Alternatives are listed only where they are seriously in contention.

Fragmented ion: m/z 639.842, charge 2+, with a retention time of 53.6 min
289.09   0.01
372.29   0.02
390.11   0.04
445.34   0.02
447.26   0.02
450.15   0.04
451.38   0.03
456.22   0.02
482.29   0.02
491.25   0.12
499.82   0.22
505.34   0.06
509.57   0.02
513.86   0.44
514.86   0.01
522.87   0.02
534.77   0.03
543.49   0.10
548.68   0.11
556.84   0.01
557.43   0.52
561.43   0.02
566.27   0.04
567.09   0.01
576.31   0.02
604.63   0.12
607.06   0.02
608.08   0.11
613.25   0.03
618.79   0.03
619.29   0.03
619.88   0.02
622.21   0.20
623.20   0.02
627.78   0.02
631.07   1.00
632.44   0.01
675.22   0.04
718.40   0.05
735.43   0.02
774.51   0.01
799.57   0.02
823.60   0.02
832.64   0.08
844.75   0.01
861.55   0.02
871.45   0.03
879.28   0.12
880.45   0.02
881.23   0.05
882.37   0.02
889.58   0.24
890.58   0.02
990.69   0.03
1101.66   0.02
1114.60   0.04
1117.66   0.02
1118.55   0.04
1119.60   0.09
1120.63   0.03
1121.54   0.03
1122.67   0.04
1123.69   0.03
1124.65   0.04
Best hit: [+304.2071]-SIVNNGHSF
Certainty: confident, 99%
Chemical formula: C50[13C]7H88N14[15N]2O17
Bonds covered: 7 of 8
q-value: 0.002
Precursor neutral mass: 1277.669 Da
Termini: one end was not made by the enzyme
Explained peaks: [(390.11, "y3"), (675.22, "y6"), (505.34, "b2"), (604.63, "b3"), (718.40, "b4"), (832.64, "b5"), (889.58, "b6"), (513.86, "b7^2"), (557.43, "b8^2"), (871.45, "b6-18"), (631.07, "precursor-18^2"), (890.58, "b6+i")]

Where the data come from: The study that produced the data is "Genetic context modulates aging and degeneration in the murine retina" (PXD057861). The specimen is from Mus musculus. Conditions of this sample: material: retina; mixed conditions: nine mouse strains at 4, 12 and 18 months, both sexes, plus pooled carrier channel. Proteolysis: trypsin. MS instrument: Orbitrap Eclipse | fragmentation: CID. Fragments were measured at unit resolution, so match them within 0.5 m/z.